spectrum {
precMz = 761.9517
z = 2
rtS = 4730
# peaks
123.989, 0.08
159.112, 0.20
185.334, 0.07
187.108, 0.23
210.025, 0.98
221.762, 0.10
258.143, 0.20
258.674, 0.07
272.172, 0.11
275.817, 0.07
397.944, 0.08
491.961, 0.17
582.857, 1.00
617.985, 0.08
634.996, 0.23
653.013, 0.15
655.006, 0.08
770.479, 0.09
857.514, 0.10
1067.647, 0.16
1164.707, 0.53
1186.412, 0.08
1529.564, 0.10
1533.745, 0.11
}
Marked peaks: y11 2+ (582.857), y11 (1164.707), b2 (187.108), b3 (258.143), a2 (159.112), y10 (1067.647), y8 (857.514), y7 (770.479)
Proposed peptides: {"SVATPPISVIRTGPK": "90%"}
PTMs: none
Chemical formula: C68H119N19O20
Explained intensity: 50%
Bonds covered: 6 of 14
Taxon: Trypanosoma cruzi
Neutral mass: 1521.889 Da

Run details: The study's record names Leishmania tarentolae and Trypanosoma cruzi cruzi. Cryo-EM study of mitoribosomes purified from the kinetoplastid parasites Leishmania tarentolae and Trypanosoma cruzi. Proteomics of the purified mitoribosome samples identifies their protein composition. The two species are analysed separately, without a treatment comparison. Enzymatic digestion was performed using trypsin. The instrument used was Q Exactive.